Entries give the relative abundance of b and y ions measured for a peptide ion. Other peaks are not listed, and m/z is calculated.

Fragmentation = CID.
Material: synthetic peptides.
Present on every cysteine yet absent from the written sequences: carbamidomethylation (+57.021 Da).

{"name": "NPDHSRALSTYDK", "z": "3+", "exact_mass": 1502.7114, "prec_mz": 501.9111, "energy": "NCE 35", "Mz": [147.113, 212.103, 213.105, 262.140, 263.629, 276.114, 327.130, 354.165, 363.687, 389.683, 399.206, 446.225, 464.189, 477.256, 520.772, 526.251, 540.265, 551.221, 589.302, 613.283, 621.797, 646.815, 679.310, 695.341, 707.322, 726.367, 778.359, 797.404, 891.443, 978.475, 1040.537], "intensity": [1.4, 2.5, 1.3, 1.2, 0.1, 0.2, 2.6, 1.9, 0.2, 2.0, 0.1, 5.5, 87.0, 11.4, 10.8, 1.1, 1.2, 0.6, 100.0, 9.5, 3.9, 22.5, 23.8, 13.1, 0.2, 1.2, 0.3, 1.8, 0.7, 0.1, 0.1], "assignment": ["y1", "b2", "y3^2", "y2", "y4^2", "b5^2", "b3", "b6^2", "y6^2", "b7^2", "y7^2", "b8^2", "b4", "y8^2", "y9^2", "y4", "b10^2", "b5", "y10^2", "y5", "b11^2", "y11^2", "b12^2", "y12^2", "b6", "y6", "b7", "y7", "b8", "b9", "y9"]}

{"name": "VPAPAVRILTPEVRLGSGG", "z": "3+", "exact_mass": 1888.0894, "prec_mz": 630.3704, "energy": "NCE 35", "Mz": [197.128, 220.093, 268.166, 277.114, 323.188, 346.216, 365.218, 387.709, 390.198, 402.758, 436.235, 436.255, 459.300, 486.759, 509.824, 535.324, 543.301, 546.299, 622.872, 645.368, 672.406, 677.894, 691.425, 727.428, 750.456, 762.946, 774.410, 804.509, 811.473, 835.509, 846.991, 871.463, 879.025, 895.518, 907.536, 917.593, 972.511, 1018.641, 1085.595, 1115.693, 1198.679, 1244.736], "intensity": [2.4, 0.1, 4.7, 0.1, 0.1, 0.3, 0.1, 0.2, 0.4, 1.2, 12.3, 12.3, 3.0, 3.9, 3.9, 3.7, 1.2, 1.2, 0.4, 3.7, 0.4, 1.5, 0.2, 2.5, 0.9, 4.7, 1.1, 0.7, 100.0, 0.3, 60.4, 11.4, 0.6, 16.9, 0.1, 1.3, 3.7, 3.8, 0.4, 0.1, 0.1, 0.1], "assignment": ["b2", "y3", "b3", "y4", "y7^2", "b7^2", "b4", "y8^2", "y5", "b8^2", "y9^2", "b5", "b9^2", "y10^2", "b10^2", "b6", "y11^2", "y6", "b12^2", "y7", "b13^2", "y13^2", "b7", "y14^2", "b14^2", "y15^2", "y8", "b8", "y16^2", "b16^2", "y17^2", "y9", "b17^2", "y18^2", "b18^2", "b9", "y10", "b10", "y11", "b11", "y12", "b12"]}

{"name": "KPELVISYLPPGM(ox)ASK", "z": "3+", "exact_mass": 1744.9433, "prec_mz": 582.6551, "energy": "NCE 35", "Mz": [178.102, 226.155, 234.145, 255.123, 284.179, 303.649, 305.182, 352.176, 355.198, 384.237, 408.718, 452.217, 465.768, 468.282, 490.250, 509.239, 522.310, 533.766, 567.350, 570.837, 590.308, 606.292, 619.363, 639.842, 647.874, 680.434, 696.384, 703.344, 721.392, 767.466, 800.426, 809.431, 816.428, 930.529, 979.492, 1043.614, 1066.524, 1179.608], "intensity": [0.1, 0.8, 0.3, 0.1, 0.4, 0.5, 0.2, 43.2, 0.7, 0.7, 4.1, 0.9, 10.1, 1.5, 2.7, 6.5, 100.0, 2.8, 4.0, 11.6, 0.4, 8.0, 0.4, 3.0, 1.0, 2.5, 1.5, 98.1, 0.8, 4.0, 2.1, 3.2, 3.1, 19.8, 0.5, 15.5, 0.5, 0.1], "assignment": ["b3^2", "b2", "y2", "y5^2", "b5^2", "y6^2", "y3", "y7^2", "b3", "b7^2", "y8^2", "y4", "b8^2", "b4", "y9^2", "y5", "b9^2", "y10^2", "b5", "b10^2", "y11^2", "y6", "b11^2", "y12^2", "b12^2", "b6", "y13^2", "y7", "b13^2", "b7", "b15^2", "y15^2", "y8", "b8", "y9", "b9", "y10", "y11"]}

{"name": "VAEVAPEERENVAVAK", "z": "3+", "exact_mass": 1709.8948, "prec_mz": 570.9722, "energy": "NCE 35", "Mz": [171.113, 218.150, 244.166, 300.155, 301.187, 317.218, 388.255, 399.224, 443.759, 470.261, 487.324, 491.254, 508.280, 555.775, 601.367, 612.796, 621.328, 656.846, 662.331, 696.356, 706.381, 730.409, 747.383, 770.902, 806.420, 825.399, 886.510, 1015.553, 1110.543, 1224.585, 1323.654, 1394.691, 1411.754], "intensity": [3.2, 0.1, 0.2, 5.5, 0.7, 0.1, 0.3, 4.5, 0.5, 4.7, 0.1, 0.1, 7.2, 0.1, 0.2, 0.5, 35.3, 23.1, 0.2, 1.4, 21.6, 0.2, 0.2, 100.0, 19.5, 0.1, 0.1, 0.1, 0.1, 0.1, 0.1, 0.1, 0.1], "assignment": ["b2", "y2", "y5^2", "b3", "y6^2", "y3", "y4", "b4", "y8^2", "b5", "y5", "b9^2", "y9^2", "b10^2", "y6", "b11^2", "y11^2", "y12^2", "b12^2", "b7", "y13^2", "y7", "b14^2", "y14^2", "y15^2", "b8", "y8", "y9", "b10", "b11", "b12", "b13", "y13"]}

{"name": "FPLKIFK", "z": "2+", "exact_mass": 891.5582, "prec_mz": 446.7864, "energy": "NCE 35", "Mz": [147.113, 245.128, 268.184, 294.181, 324.726, 358.213, 373.252, 373.734, 407.265, 486.307, 535.360, 599.392, 648.444, 745.497, 746.460], "intensity": [3.3, 11.6, 0.1, 5.1, 4.8, 3.4, 100.0, 100.0, 6.4, 4.1, 9.2, 6.6, 41.7, 30.5, 27.0], "assignment": ["y1", "b2", "y4^2", "y2", "y5^2", "b3", "y6^2", "b6^2", "y3", "b4", "y4", "b5", "y5", "y6", "b6"]}

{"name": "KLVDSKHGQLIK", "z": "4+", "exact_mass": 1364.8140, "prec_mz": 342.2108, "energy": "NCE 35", "Mz": [130.602, 147.113, 171.131, 187.144, 224.474, 232.478, 242.186, 251.173, 260.197, 270.161, 272.160, 275.176, 279.684, 304.187, 331.854, 336.208, 341.255, 342.529, 348.214, 369.549, 373.281, 375.552, 404.737, 412.261, 413.247, 433.248, 456.282, 497.277, 501.340, 513.291, 543.314, 553.819, 558.361, 562.825, 610.362, 619.367, 671.409, 695.420, 865.489], "intensity": [0.7, 0.9, 0.1, 0.2, 0.1, 0.1, 0.4, 0.1, 0.5, 0.1, 0.1, 0.2, 0.8, 100.0, 0.3, 0.1, 0.1, 0.2, 0.8, 0.4, 1.9, 1.4, 0.3, 0.6, 8.2, 0.1, 21.6, 0.1, 0.1, 1.8, 0.1, 0.5, 0.3, 0.4, 0.1, 0.1, 0.1, 0.1, 0.1], "assignment": ["y2^2", "y1", "b3^2", "y3^2", "b6^3", "y6^3", "b2", "y4^2", "y2", "b7^3", "b5^2", "y7^3", "y5^2", "y8^3", "b9^3", "b6^2", "b3", "y9^3", "y6^2", "b10^3", "y3", "y10^3", "b7^2", "y7^2", "y11^3", "b8^2", "b4", "b9^2", "y4", "y9^2", "b5", "b10^2", "y5", "y10^2", "b11^2", "y11^2", "b6", "y6", "b8"]}

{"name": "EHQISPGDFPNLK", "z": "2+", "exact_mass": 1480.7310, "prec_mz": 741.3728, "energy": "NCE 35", "Mz": [260.197, 267.109, 367.198, 374.240, 375.182, 395.167, 444.235, 471.293, 487.751, 506.230, 508.251, 595.283, 608.322, 611.778, 618.361, 668.320, 676.852, 692.336, 749.358, 790.409, 864.385, 887.462, 974.494, 1011.453, 1087.578, 1108.506, 1215.637, 1222.549, 1335.633, 1352.696], "intensity": [0.5, 15.4, 0.2, 0.9, 0.3, 23.9, 0.8, 16.5, 0.9, 0.2, 19.1, 19.8, 3.3, 1.6, 53.0, 3.7, 10.9, 0.6, 0.6, 3.6, 23.9, 89.6, 100.0, 8.6, 38.2, 0.6, 31.3, 1.0, 3.8, 0.1], "assignment": ["y2", "b2", "y6^2", "y3", "b7^2", "b3", "y8^2", "y4", "y9^2", "b9^2", "b4", "b5", "y11^2", "b11^2", "y5", "b12^2", "y12^2", "b6", "b7", "y7", "b8", "y8", "y9", "b9", "y10", "b10", "y11", "b11", "b12", "y12"]}

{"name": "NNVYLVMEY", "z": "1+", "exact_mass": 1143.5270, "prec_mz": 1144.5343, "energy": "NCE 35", "Mz": [328.162, 442.164, 491.225, 541.233, 604.309, 654.317, 703.377, 817.380, 834.418, 916.448, 963.460, 1030.491], "intensity": [2.4, 2.6, 3.7, 1.6, 21.3, 7.5, 58.1, 52.4, 36.2, 1.5, 100.0, 0.3], "assignment": ["b3", "y3", "b4", "y4", "b5", "y5", "b6", "y6", "b7", "y7", "b8", "y8"]}

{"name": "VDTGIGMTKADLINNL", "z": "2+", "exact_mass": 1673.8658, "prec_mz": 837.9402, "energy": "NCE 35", "Mz": [246.145, 316.150, 360.188, 373.172, 452.234, 473.272, 486.256, 501.285, 543.277, 545.266, 586.356, 595.316, 601.808, 658.350, 674.318, 680.369, 701.383, 715.371, 730.893, 772.393, 772.420, 775.365, 788.406, 900.515, 903.460, 974.498, 1001.563, 1089.525, 1132.603, 1189.625, 1202.609, 1302.709, 1315.693, 1359.730, 1429.736, 1460.778, 1543.778], "intensity": [1.9, 0.9, 19.5, 1.6, 0.4, 9.0, 13.0, 0.4, 3.8, 1.4, 7.4, 0.7, 2.7, 9.6, 10.3, 3.6, 7.0, 18.6, 18.0, 100.0, 100.0, 8.3, 3.3, 8.0, 7.4, 12.7, 17.8, 15.4, 9.0, 35.6, 29.1, 2.2, 68.7, 1.8, 9.0, 0.3, 0.1], "assignment": ["y2", "b3", "y3", "b4", "b9^2", "y4", "b5", "y9^2", "b6", "b11^2", "y5", "y11^2", "b12^2", "b13^2", "b7", "y13^2", "y6", "b14^2", "y14^2", "b15^2", "y7", "b8", "y15^2", "y8", "b9", "b10", "y9", "b11", "y10", "y11", "b12", "y12", "b13", "y13", "b14", "y14", "b15"]}

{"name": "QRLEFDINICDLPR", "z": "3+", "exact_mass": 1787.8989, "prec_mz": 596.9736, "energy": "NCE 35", "Mz": [175.119, 193.132, 199.629, 264.150, 272.172, 285.167, 330.660, 385.256, 387.202, 395.198, 398.251, 444.224, 451.740, 500.283, 508.762, 527.294, 558.279, 565.304, 631.814, 645.319, 660.313, 674.362, 696.335, 702.832, 759.375, 773.397, 789.389, 807.901, 887.440, 902.473, 1000.524, 1016.516, 1115.551, 1129.600, 1262.620], "intensity": [4.5, 0.2, 1.8, 0.3, 28.3, 1.3, 14.5, 13.5, 15.9, 9.3, 2.9, 18.8, 27.9, 46.0, 33.9, 5.1, 10.3, 100.0, 6.0, 17.9, 84.2, 4.7, 3.2, 9.9, 38.0, 28.4, 14.7, 5.5, 17.8, 17.0, 1.9, 15.4, 0.5, 4.8, 0.1], "assignment": ["y1", "y3^2", "b3^2", "b4^2", "y2", "b2", "y5^2", "y3", "y6^2", "b6^2", "b3", "y7^2", "b7^2", "y4", "b8^2", "b4", "y9^2", "b9^2", "y10^2", "b10^2", "y5", "b5", "y11^2", "b11^2", "b12^2", "y6", "b6", "b13^2", "y7", "b7", "y8", "b8", "y9", "b9", "y10"]}

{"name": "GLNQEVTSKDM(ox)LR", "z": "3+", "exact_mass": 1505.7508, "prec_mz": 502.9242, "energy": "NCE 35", "Mz": [171.113, 175.119, 218.123, 275.636, 285.156, 288.203, 339.684, 383.200, 413.214, 433.724, 479.254, 483.258, 536.767, 542.257, 547.779, 550.265, 610.285, 611.808, 641.325, 666.827, 668.830, 678.360, 725.372, 742.373, 765.392, 829.405, 866.440, 957.500, 965.508, 1072.527, 1094.551], "intensity": [4.5, 0.2, 0.1, 0.2, 1.0, 0.3, 0.4, 1.6, 1.0, 6.2, 0.7, 6.6, 0.4, 0.9, 9.6, 1.7, 0.2, 12.6, 1.6, 0.2, 100.0, 0.1, 0.2, 0.4, 0.1, 0.1, 0.1, 0.1, 0.1, 0.1, 0.1], "assignment": ["b2", "y1", "y3^2", "y4^2", "b3", "y2", "y5^2", "y6^2", "b4", "y7^2", "b9^2", "y8^2", "b10^2", "b5", "y9^2", "y4", "b11^2", "y10^2", "b6", "b12^2", "y11^2", "y5", "y12^2", "b7", "y6", "b8", "y7", "b9", "y8", "b10", "y9"]}

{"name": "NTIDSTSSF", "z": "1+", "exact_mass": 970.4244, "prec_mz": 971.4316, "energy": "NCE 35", "Mz": [329.182, 340.150, 441.198, 444.209, 528.230, 531.241, 632.289, 643.257, 719.321, 756.341, 806.353, 857.389], "intensity": [8.8, 5.7, 7.2, 35.8, 27.1, 39.9, 47.9, 57.6, 53.2, 51.8, 100.0, 9.9], "assignment": ["b3", "y3", "y4", "b4", "y5", "b5", "b6", "y6", "b7", "y7", "b8", "y8"]}

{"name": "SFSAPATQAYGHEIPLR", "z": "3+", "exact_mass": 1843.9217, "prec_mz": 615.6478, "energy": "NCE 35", "Mz": [175.119, 235.108, 288.203, 314.195, 322.140, 382.724, 385.256, 393.177, 411.235, 490.230, 492.767, 498.340, 528.285, 561.267, 592.315, 609.781, 627.382, 642.838, 662.314, 674.302, 678.357, 726.883, 730.844, 762.402, 764.441, 790.373, 805.918, 835.912, 861.410, 879.452, 984.526, 1055.563], "intensity": [0.4, 13.2, 0.2, 0.3, 3.6, 0.7, 1.1, 3.5, 1.3, 0.7, 1.6, 0.8, 1.9, 1.8, 1.9, 40.0, 0.8, 2.2, 0.4, 1.3, 2.9, 82.3, 3.1, 18.1, 0.8, 0.9, 100.0, 1.3, 0.8, 0.9, 0.8, 0.3], "assignment": ["y1", "b2", "y2", "y5^2", "b3", "y6^2", "y3", "b4", "y7^2", "b5", "y8^2", "y4", "y9^2", "b6", "y10^2", "b12^2", "y5", "y11^2", "b7", "b13^2", "y12^2", "y13^2", "b14^2", "y14^2", "y6", "b8", "y15^2", "b16^2", "b9", "y16^2", "y8", "y9"]}

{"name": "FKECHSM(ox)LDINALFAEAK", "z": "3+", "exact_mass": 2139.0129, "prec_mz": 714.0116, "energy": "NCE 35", "Mz": [209.618, 218.150, 276.171, 283.126, 283.153, 339.695, 347.193, 351.655, 375.213, 395.171, 405.213, 418.230, 432.235, 468.689, 488.777, 525.231, 546.290, 565.244, 565.298, 582.744, 602.832, 639.286, 676.350, 678.382, 696.308, 702.303, 719.866, 731.826, 749.419, 788.368, 788.395, 789.335, 861.903, 863.462, 868.411, 897.421, 932.932, 936.370, 961.942, 976.546, 996.979, 997.461, 1049.454, 1091.573, 1164.481, 1204.657, 1277.565, 1351.693, 1391.608, 1438.725, 1462.645, 1722.798], "intensity": [0.8, 8.9, 7.3, 1.8, 1.8, 1.7, 4.1, 1.7, 1.8, 3.6, 7.0, 15.4, 1.4, 14.8, 3.3, 24.0, 1.0, 61.1, 61.1, 100.0, 1.6, 91.1, 8.9, 62.7, 60.7, 42.2, 1.0, 40.8, 45.6, 47.5, 47.5, 23.4, 15.6, 99.4, 14.2, 11.0, 52.7, 3.7, 49.8, 46.9, 2.3, 12.4, 2.4, 20.7, 7.5, 7.0, 3.2, 0.9, 0.2, 1.2, 0.6, 0.2], "assignment": ["y4^2", "y2", "b2", "b4^2", "y5^2", "y6^2", "y3", "b5^2", "y7^2", "b6^2", "b3", "y4", "y8^2", "b7^2", "y9^2", "b8^2", "y10^2", "b4", "y5", "b9^2", "y11^2", "b10^2", "y12^2", "y6", "b11^2", "b5", "y13^2", "b12^2", "y7", "b13^2", "y14^2", "b6", "b14^2", "y8", "y15^2", "b15^2", "y16^2", "b7", "b16^2", "y9", "y17^2", "b17^2", "b8", "y10", "b9", "y11", "b10", "y12", "b11", "y13", "b12", "b14"]}